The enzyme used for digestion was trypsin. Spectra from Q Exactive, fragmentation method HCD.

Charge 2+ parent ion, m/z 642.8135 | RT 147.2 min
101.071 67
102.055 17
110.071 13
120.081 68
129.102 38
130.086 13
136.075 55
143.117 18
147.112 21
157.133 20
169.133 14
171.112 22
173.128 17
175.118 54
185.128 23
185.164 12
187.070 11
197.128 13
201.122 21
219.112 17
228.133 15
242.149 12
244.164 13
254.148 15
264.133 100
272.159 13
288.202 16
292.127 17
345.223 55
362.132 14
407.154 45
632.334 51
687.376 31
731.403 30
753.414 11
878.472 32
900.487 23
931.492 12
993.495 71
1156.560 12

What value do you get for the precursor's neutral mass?
1283.612 Da, obtained as 2 × (m/z − 1.00728).

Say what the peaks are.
{"a1": 101.07, "immonium E": 102.06, "immonium F": 120.08, "immonium Y": 136.08, "y1": 175.12, "a2": 264.13, "y2": 288.20, "b2": 292.13, "b3": 407.15, "y5": 632.33, "y6": 731.40, "y7": 878.47, "y8": 993.50, "y9": 1156.56}

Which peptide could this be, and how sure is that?
(cam)-AYDFVSQEIR
Probability: 85%
Alternative assignments: something else (confidence 15%)

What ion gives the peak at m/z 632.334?
The peak at m/z 632.334 is y5: the last 5 residues (SQEIR), charge 1+.

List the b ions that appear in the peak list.
b2 and b3.